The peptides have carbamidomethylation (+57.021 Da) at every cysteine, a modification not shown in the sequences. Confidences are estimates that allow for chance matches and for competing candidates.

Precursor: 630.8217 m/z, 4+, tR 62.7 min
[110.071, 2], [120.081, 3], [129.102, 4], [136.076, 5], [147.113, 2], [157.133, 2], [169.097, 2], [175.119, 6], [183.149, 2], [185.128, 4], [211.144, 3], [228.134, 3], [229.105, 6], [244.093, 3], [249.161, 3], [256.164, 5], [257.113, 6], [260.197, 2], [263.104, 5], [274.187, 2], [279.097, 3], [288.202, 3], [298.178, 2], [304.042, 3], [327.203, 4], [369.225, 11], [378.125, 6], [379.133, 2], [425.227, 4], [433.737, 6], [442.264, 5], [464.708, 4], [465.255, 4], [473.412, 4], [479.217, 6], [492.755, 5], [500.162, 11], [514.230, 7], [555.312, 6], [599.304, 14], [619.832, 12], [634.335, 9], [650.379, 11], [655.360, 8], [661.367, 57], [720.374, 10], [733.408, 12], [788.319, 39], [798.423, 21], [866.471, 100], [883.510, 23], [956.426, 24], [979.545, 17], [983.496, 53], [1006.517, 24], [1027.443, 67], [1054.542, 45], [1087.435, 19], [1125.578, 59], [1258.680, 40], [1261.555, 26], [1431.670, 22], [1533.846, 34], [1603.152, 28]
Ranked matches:
#1 YEHVGSDPAALAALAAGQHPFLER - 90%
PTMs: none | Elemental formula: C113H170N32O34 | Monoisotopic mass: 2519.2557 Da | Bond coverage: 11 of 23 | Neutral mass: 2519.258 Da | Order not fixed by the main ion series: Y1-D7, P8-A9, L11-A12, G17-Q18, P20-E23
Assigned peaks:
imm. H: 110.071
imm. F: 120.081
imm. Y: 136.076
internal AL-CO: 157.133
internal PA: 169.097
y1: 175.119
internal AL: 185.128
internal AAL: 256.164
internal AALA: 327.203
b10++: 514.230
y11++: 619.832
y12++: 655.360
y5: 661.367
b7: 788.319
y6: 798.423
b9: 956.426
y8: 983.496
b10: 1027.443
y9: 1054.542
y10: 1125.578

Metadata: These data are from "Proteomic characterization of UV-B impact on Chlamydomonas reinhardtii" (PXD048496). The sample under study is from Chlamydomonas reinhardtii. Conditions of this sample: material: cells, membrane-enriched pellet; treatment: control (UV-B blocked); time: 16 h; medium: High Salt Medium. The peptides result from digestion with trypsin. Tandem mass spectra were obtained on Q Exactive HF.